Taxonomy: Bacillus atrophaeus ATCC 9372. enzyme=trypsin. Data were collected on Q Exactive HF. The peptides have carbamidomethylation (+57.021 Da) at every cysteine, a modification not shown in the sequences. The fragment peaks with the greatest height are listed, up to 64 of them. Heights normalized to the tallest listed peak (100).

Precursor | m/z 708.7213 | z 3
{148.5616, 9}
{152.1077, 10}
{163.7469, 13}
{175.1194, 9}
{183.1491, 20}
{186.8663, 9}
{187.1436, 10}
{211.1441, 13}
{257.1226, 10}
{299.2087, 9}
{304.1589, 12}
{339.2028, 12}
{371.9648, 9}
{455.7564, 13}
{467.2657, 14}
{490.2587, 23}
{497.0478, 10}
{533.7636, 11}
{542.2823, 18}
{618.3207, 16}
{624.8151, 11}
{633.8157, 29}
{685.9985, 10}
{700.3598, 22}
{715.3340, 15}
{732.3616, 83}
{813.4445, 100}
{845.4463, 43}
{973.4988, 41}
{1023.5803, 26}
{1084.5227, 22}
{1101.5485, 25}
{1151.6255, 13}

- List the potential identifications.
  KAVTQGDIPLQQINQSVER [99%]

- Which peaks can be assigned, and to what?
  [(813.4445, "b8"), (732.3616, "y6"), (845.4463, "y7"), (973.4988, "y8"), (1023.5803, "b10"), (1101.5485, "y9"), (490.2587, "y4"), (1084.5227, "y9-NH3"), (700.3598, "b7"), (183.1491, "internal IP-CO"), (542.2823, "y9-H2O 2+"), (618.3207, "y5"), (715.3340, "y6-NH3"), (1151.6255, "b11"), (455.7564, "b9 2+"), (211.1441, "internal IP"), (339.2028, "internal PLQ"), (304.1589, "y2"), (257.1226, "internal QQ"), (299.2087, "b3"), (175.1194, "y1")]